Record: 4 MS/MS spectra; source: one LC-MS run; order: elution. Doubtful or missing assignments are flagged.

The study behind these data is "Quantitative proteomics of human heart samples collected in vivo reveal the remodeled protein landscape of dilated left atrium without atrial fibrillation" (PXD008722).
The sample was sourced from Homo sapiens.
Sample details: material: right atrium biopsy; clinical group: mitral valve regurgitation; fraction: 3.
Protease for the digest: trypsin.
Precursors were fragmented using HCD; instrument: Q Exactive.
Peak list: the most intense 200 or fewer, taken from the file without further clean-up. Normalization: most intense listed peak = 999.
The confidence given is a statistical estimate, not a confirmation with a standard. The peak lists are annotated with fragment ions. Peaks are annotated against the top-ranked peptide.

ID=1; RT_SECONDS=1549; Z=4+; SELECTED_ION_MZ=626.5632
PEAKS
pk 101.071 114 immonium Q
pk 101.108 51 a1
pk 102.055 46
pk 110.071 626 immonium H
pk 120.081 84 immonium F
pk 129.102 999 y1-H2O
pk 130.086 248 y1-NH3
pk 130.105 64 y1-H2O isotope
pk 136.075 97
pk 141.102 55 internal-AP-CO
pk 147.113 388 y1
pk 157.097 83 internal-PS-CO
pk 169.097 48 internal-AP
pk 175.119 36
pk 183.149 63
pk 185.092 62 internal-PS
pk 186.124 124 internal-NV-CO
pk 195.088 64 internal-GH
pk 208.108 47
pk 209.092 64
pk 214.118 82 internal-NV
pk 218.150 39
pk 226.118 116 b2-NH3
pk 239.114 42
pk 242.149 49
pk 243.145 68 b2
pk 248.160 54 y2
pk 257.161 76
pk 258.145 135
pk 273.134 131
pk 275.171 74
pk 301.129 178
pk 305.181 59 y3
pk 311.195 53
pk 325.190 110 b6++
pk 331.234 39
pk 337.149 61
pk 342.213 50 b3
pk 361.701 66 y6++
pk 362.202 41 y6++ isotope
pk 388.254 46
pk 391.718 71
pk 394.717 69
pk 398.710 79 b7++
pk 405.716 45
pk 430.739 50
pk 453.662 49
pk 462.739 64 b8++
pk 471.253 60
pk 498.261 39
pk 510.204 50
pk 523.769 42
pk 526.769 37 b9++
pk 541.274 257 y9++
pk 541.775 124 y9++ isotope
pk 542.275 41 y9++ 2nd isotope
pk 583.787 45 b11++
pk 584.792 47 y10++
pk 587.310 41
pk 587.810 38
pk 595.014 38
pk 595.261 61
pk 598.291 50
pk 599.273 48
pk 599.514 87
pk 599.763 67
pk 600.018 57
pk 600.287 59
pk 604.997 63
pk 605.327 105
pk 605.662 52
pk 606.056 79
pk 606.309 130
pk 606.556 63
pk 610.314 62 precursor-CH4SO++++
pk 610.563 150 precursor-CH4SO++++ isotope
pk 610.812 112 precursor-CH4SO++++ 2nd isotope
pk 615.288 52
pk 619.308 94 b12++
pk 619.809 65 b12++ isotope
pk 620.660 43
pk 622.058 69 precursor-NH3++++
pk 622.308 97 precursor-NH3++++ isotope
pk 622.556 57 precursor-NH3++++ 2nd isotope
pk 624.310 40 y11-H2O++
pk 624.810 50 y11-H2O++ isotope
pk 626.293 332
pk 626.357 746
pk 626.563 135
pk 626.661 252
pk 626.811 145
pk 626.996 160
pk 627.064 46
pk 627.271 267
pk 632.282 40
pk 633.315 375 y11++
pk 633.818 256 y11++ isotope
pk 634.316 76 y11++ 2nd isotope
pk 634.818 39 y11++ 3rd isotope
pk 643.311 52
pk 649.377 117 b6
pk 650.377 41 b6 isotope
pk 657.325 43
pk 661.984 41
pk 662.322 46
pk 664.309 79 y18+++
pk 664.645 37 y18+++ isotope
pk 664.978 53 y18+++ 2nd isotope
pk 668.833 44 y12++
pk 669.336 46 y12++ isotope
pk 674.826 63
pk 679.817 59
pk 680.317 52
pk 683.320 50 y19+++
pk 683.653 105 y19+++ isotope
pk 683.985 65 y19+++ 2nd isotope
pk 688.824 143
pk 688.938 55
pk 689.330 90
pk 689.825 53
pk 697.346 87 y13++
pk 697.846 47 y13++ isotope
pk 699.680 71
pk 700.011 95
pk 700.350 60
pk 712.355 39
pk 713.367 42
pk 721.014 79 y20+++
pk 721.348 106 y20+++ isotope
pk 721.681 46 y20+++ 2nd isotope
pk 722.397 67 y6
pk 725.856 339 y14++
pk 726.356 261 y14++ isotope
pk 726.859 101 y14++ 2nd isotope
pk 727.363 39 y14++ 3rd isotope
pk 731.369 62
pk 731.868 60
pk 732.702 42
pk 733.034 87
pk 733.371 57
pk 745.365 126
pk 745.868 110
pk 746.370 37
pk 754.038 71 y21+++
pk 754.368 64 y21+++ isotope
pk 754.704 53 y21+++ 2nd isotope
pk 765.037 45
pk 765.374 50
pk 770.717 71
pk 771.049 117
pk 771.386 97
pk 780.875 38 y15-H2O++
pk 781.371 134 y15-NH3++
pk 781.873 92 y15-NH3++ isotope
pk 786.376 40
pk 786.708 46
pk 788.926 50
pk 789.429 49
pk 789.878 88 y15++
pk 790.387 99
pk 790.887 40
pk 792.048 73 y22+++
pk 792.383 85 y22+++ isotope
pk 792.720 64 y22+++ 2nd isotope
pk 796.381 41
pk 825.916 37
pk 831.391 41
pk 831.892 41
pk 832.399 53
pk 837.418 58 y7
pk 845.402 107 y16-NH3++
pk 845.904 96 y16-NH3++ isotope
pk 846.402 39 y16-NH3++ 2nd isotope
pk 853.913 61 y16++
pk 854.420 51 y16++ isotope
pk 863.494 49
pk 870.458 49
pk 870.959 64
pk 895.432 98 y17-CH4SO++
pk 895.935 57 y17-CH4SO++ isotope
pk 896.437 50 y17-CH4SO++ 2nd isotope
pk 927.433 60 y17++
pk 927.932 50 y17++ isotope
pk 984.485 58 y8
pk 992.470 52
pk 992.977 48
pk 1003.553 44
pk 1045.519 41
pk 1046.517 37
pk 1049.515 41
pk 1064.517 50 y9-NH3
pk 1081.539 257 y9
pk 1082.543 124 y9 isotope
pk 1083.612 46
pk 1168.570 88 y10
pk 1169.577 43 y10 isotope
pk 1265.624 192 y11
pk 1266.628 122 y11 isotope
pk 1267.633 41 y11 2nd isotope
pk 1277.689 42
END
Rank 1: KNVLGHM(+15.99)QQGGAPSPFDRNFGTK at M+1
Match probability: 0.99
Modifications: oxidation on M7
Calculated mass: 2501.2234 Da
Backbone bonds with an ion: 20 of 22
Source protein: ATP-dependent 6-phosphofructokinase, platelet type (PFKP, Q01813)

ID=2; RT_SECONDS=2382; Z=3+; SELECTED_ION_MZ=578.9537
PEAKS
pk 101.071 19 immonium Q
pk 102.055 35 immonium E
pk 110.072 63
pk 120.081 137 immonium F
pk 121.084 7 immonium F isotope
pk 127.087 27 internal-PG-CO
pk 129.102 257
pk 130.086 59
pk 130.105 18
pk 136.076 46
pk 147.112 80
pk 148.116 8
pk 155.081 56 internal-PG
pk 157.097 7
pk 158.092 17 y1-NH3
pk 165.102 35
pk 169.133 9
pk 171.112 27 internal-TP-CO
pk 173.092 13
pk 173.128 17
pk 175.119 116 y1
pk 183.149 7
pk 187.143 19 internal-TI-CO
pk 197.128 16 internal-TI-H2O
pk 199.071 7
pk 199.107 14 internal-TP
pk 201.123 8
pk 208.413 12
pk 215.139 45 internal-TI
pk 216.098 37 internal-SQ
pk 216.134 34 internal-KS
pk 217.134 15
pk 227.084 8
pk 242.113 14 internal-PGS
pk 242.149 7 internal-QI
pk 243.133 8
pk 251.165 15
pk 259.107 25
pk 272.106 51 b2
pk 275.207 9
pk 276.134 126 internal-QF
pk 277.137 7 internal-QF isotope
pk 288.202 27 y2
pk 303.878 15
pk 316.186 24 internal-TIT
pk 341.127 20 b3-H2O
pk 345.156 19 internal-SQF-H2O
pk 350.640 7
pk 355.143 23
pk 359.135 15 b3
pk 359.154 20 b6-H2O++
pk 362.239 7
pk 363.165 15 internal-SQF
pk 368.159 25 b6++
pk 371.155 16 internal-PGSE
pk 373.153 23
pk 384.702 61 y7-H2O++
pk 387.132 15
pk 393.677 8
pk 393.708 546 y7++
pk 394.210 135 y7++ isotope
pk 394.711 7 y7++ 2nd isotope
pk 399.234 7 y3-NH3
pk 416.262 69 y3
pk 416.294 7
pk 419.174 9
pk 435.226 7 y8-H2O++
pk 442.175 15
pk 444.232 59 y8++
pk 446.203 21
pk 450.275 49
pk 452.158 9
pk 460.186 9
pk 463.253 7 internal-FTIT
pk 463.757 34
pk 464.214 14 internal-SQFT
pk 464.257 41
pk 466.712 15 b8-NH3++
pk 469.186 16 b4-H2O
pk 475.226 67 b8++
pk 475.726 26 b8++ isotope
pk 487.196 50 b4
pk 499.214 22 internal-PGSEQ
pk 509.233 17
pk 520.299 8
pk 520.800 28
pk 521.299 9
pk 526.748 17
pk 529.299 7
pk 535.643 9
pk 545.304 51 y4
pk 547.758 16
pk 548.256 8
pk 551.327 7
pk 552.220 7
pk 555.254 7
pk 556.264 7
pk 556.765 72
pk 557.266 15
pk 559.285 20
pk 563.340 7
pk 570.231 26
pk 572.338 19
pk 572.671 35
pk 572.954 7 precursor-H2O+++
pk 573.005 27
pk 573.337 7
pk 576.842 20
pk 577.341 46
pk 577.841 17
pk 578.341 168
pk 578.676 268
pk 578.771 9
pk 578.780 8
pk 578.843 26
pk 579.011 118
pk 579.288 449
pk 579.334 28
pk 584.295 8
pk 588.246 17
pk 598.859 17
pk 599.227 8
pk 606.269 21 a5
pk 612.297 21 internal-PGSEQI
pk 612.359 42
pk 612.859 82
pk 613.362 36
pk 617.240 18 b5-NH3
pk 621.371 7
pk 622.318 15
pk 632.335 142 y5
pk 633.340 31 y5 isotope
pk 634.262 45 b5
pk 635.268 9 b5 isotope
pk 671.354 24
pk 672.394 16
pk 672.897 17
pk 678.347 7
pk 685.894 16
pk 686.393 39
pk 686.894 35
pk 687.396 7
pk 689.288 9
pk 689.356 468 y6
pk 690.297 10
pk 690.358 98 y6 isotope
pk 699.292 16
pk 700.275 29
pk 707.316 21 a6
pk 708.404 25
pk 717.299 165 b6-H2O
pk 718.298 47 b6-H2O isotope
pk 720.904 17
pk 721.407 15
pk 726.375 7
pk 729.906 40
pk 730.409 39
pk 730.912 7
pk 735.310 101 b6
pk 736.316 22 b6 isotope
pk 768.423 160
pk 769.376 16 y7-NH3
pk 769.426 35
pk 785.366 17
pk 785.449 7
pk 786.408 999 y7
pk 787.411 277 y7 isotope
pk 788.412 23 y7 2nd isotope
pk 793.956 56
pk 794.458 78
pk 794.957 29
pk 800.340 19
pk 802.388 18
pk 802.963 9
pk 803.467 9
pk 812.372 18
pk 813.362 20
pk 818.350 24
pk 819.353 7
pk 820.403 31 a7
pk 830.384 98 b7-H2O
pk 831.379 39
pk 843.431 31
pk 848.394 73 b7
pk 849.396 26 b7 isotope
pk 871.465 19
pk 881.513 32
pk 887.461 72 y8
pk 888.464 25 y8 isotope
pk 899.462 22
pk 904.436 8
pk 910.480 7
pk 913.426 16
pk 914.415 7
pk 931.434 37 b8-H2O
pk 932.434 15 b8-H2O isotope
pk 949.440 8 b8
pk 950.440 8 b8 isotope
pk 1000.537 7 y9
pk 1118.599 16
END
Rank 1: C(+39.99)KSQFTITPGSEQIR
Match probability: 0.75

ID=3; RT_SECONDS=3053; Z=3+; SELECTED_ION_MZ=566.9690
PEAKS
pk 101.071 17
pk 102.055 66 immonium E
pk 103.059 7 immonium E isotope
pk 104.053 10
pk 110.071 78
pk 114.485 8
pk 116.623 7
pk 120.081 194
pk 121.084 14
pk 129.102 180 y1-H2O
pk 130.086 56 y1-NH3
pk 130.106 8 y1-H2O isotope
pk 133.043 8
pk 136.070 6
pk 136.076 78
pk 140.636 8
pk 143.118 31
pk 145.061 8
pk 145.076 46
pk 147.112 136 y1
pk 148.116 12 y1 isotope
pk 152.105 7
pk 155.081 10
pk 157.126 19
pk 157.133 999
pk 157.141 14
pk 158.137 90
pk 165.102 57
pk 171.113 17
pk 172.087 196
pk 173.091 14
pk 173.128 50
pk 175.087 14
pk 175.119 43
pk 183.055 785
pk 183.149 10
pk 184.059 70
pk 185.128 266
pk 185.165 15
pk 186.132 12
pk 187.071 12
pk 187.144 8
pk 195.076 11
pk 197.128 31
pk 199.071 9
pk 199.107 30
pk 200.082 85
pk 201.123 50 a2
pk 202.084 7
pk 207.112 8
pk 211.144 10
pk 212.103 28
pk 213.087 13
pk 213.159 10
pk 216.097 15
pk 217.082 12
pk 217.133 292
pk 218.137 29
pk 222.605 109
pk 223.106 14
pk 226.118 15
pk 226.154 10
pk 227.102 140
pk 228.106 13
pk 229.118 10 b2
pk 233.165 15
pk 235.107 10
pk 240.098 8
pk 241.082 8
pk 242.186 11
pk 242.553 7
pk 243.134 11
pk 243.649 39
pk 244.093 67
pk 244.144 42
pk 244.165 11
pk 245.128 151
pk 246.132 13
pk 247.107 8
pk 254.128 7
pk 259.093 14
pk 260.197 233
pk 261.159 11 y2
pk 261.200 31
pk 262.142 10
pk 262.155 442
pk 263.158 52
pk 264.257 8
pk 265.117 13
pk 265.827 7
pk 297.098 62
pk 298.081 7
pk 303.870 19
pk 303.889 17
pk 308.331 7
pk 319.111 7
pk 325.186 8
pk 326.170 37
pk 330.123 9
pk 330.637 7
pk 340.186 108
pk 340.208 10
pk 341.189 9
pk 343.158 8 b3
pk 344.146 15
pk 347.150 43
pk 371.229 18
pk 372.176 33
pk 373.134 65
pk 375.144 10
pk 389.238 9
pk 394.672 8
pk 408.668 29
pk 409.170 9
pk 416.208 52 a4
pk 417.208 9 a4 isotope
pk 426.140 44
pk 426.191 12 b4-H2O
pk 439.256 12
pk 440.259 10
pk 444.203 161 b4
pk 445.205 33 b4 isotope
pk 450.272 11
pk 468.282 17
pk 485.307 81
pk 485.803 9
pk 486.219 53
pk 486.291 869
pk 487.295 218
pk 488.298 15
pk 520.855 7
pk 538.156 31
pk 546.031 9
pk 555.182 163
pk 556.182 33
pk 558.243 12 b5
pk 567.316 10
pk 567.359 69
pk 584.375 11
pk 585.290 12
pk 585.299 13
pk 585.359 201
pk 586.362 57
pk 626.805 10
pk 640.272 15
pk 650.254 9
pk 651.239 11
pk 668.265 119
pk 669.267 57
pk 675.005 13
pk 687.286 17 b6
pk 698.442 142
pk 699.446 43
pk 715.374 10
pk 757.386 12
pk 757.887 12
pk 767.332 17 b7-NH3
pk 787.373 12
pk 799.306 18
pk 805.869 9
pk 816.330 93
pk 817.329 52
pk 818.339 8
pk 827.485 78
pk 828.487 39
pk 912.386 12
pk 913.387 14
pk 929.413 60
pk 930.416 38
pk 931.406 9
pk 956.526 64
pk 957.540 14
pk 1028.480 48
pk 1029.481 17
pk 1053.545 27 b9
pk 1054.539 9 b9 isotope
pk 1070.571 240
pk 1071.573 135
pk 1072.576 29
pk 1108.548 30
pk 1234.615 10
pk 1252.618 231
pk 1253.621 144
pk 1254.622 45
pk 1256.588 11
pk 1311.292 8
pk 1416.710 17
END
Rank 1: DLNTNEPRLRDINK at M+1
Match probability: 0.40

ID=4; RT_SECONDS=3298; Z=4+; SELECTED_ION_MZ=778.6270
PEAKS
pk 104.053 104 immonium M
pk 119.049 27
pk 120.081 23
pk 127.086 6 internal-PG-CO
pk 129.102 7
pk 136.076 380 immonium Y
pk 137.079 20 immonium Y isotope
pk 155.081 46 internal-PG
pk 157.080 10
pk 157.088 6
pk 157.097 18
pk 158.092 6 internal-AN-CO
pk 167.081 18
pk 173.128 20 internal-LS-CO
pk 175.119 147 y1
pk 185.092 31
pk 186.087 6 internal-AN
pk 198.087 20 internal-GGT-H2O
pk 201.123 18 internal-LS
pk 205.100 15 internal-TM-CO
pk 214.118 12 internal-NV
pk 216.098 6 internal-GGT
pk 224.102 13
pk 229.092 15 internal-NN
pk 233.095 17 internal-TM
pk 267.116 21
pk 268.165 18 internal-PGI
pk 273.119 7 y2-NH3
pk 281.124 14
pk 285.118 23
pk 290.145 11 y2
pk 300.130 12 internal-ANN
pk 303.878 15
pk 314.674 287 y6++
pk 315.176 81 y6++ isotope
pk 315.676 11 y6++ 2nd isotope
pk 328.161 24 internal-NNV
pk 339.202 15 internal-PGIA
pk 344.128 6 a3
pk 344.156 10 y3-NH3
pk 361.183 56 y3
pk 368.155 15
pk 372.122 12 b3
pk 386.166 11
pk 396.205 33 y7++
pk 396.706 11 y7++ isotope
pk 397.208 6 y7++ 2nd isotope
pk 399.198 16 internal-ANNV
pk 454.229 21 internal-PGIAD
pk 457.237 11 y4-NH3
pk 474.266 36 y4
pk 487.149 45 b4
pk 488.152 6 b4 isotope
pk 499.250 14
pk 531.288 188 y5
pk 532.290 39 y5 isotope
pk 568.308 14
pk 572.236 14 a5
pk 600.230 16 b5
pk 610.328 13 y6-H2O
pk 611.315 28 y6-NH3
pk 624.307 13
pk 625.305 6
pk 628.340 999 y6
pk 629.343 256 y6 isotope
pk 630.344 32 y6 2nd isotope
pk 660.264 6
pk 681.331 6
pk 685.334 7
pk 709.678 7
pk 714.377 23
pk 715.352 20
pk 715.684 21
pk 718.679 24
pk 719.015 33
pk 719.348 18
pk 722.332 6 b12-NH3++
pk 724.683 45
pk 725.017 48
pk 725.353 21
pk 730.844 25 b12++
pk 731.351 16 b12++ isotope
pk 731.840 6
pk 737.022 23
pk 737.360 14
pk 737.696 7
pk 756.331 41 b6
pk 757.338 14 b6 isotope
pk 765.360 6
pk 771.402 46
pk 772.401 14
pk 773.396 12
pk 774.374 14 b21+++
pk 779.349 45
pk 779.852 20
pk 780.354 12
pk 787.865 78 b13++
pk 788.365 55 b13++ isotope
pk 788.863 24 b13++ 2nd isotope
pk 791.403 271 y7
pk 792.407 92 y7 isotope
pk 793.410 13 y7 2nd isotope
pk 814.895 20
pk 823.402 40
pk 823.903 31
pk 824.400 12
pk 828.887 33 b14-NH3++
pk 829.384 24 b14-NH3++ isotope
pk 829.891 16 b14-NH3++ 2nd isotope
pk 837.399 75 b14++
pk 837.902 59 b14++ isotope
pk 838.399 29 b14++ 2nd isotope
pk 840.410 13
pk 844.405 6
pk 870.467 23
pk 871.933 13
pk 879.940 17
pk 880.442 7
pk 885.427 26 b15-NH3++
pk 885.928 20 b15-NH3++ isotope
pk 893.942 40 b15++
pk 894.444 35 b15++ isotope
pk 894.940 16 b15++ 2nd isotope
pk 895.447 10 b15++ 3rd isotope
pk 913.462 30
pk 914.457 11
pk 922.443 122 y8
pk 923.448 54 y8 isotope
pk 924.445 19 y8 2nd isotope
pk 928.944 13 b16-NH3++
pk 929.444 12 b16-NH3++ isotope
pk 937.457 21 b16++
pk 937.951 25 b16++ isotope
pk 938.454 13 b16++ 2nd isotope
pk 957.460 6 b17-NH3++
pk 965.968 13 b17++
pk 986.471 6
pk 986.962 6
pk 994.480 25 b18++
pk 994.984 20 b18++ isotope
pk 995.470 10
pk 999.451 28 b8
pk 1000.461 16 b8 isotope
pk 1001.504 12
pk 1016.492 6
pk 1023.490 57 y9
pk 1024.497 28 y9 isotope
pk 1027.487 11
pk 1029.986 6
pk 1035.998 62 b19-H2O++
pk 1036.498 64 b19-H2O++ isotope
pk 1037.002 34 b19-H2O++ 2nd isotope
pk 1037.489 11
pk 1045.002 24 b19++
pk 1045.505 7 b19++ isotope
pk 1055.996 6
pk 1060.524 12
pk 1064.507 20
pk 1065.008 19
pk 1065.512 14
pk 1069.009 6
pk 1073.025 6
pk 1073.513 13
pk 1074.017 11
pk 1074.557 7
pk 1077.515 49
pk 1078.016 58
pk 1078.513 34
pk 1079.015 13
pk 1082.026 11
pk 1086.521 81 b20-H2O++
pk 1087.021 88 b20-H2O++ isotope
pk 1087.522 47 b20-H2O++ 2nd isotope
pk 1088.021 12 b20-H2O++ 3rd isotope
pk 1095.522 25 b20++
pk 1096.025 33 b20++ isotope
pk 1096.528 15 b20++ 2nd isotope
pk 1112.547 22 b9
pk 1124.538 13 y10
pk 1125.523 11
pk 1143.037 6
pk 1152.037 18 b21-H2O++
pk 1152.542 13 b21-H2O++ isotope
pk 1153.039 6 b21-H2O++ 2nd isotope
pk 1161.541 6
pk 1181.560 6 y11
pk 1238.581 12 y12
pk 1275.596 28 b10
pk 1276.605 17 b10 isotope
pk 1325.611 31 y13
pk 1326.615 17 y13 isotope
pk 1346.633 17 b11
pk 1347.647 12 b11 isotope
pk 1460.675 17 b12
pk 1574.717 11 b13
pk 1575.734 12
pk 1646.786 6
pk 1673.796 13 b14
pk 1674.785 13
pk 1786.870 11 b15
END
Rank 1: C(+39.99)DIDIRKDLYANNVLSGGTTMYPGIADR
Match probability: 0.70